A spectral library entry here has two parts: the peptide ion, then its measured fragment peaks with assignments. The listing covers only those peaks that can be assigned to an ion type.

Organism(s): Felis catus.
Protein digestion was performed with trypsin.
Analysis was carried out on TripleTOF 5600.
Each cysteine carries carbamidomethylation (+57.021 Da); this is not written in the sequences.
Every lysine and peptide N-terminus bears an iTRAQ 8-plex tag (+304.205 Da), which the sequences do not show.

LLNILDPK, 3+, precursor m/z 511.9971
<peaks>
758.499 19 b4
663.400 7 y3
645.418 52 b3
617.420 8 a3
548.368 73 y2
531.382 48 b2
531.355 13 y2-NH3
451.319 56 y1
418.290 100 b1
390.300 10 a1
305.210 25 cleaved tag
</peaks>
Confidence in the match: 99%

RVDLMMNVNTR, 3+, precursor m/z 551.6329
<peaks>
1192.587 22 y10
1093.525 24 y9
919.534 24 b5
865.419 24 y7
788.487 47 b4
771.454 26 b4-NH3
734.375 48 y6
658.390 27 b3-NH3
603.317 44 y5
489.280 25 y4
460.266 31 b5(2+)
451.258 20 b5-H2O(2+)
390.210 31 y3
373.184 31 y3-NH3
338.207 100 b3(2+)
305.216 47 cleaved tag
276.172 38 y2
175.120 76 y1
104.054 34 imm. M
</peaks>
Confidence in the match: 99%

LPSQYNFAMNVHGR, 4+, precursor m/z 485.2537
<peaks>
1045.508 12 y9
931.474 12 y8
784.392 16 y7
767.357 9 y7-NH3
713.354 16 y6
696.316 14 y6-NH3
584.371 9 b3-H2O
582.318 22 y5
565.293 8 y5-NH3
468.263 15 y4
418.298 100 b1
369.193 20 y3
352.173 20 y3-NH3
351.180 10 internal NVH
313.152 16 internal PSQ
305.212 29 cleaved tag
295.143 9 internal PSQ-H2O
278.117 13 internal YN
237.134 8 internal VH
232.139 25 y2
175.118 23 y1
136.076 71 imm. Y
110.071 44 imm. H
</peaks>
Confidence in the match: 99%

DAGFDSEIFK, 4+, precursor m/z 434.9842
<peaks>
810.394 21 b5
598.384 34 y2
548.295 64 b3
530.282 6 b3-H2O
491.274 27 b2
463.274 7 a2
451.317 70 y1
420.237 100 b1
305.209 14 cleaved tag
</peaks>
Confidence in the match: 99%

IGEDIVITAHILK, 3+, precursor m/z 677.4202
<peaks>
1044.620 16 b7
986.615 12 y6
931.547 28 b6
814.538 19 y4
719.384 68 b4
564.413 16 y2
451.325 16 y1
418.296 100 b1
390.299 15 a1
305.212 48 cleaved tag
110.073 26 imm. H
</peaks>
Confidence in the match: 99%

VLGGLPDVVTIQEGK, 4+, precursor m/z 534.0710
<peaks>
956.589 13 b7
765.435 13 y4
748.412 21 y4-NH3
744.496 27 b5
716.494 18 a5
631.406 59 b4
574.380 20 b3
517.357 25 b2
508.333 34 y2
451.323 62 y1
411.219 18 internal PDVV
404.274 100 b1
383.226 12 y4(2+)
376.284 32 a1
312.156 70 internal PDV
305.212 18 cleaved tag
</peaks>
Confidence in the match: 99%